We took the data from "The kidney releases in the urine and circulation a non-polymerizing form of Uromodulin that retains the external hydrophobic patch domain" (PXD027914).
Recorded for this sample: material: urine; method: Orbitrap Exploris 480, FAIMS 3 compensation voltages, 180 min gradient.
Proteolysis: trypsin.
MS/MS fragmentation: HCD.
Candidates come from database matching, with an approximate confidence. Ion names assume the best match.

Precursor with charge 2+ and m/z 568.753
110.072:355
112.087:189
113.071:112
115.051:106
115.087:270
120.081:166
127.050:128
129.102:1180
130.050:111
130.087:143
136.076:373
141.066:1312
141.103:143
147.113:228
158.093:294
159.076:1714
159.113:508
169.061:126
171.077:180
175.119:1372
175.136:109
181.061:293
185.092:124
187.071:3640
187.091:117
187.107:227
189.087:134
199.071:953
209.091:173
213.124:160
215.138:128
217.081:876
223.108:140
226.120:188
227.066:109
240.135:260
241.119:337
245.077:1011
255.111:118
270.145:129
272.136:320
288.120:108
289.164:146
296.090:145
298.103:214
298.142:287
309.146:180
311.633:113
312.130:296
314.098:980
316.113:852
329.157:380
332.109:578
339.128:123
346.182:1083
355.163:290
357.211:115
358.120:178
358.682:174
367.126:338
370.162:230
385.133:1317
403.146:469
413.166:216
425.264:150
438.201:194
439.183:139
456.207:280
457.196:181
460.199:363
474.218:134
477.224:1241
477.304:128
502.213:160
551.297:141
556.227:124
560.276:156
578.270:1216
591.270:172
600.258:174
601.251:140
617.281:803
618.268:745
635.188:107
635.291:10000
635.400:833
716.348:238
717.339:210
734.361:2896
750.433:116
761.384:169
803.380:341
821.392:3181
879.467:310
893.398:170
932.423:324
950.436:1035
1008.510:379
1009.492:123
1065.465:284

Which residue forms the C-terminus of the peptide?
R, arginine.

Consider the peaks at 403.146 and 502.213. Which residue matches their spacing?
For a gap of 99.067, the match is valine (V), with residue mass 99.068.

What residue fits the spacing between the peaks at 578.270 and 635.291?
The peaks are 57.021 apart, matching glycine (G) with residue mass 57.021.

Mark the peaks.
y1 (175.119), y2 (289.164), y3 (346.182), y4 (477.224), y5 (578.270), y6 (635.291), y7 (734.361), y8 (821.392), y9 (950.436), y10 (1065.465), b2 (187.071), b3 (316.113), b4 (403.146), b5 (502.213), y1-NH3 (158.093), y2-NH3 (272.136), y3-NH3 (329.157), y4-NH3 (460.199), y6-H2O (617.281), y6-NH3 (618.268), y6-H2O 2+ (309.146), y7-H2O (716.348), y7-NH3 (717.339), y7-H2O 2+ (358.682), y8-H2O (803.380), y9-H2O (932.423), b2-H2O (169.061), b3-H2O (298.103), b4-H2O (385.133), a2 (159.076), a3 (288.120), a5 (474.218), SV-CO internal (159.113), SV internal (187.107), ES-CO internal (189.087), ES-H2O internal (199.071), ES internal (217.081), DE-H2O internal (227.066), DE internal (245.077), DES-H2O internal (314.098), DES internal (332.109), imm. R-NH3 (112.087)

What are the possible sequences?
ADESVGTMGNR - 99%

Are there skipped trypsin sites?
Missed sites: 0.

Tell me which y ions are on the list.
y1, y2, y3, y4, y5, y6, y7, y8, y9 and y10.

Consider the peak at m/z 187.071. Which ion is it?
m/z 187.071 is labelled b2, which refers to the first 2 residues (AD), charge 1+.

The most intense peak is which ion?
Ion y6 is the peak at m/z 635.291: the last 6 residues (GTMGNR), charge 1+.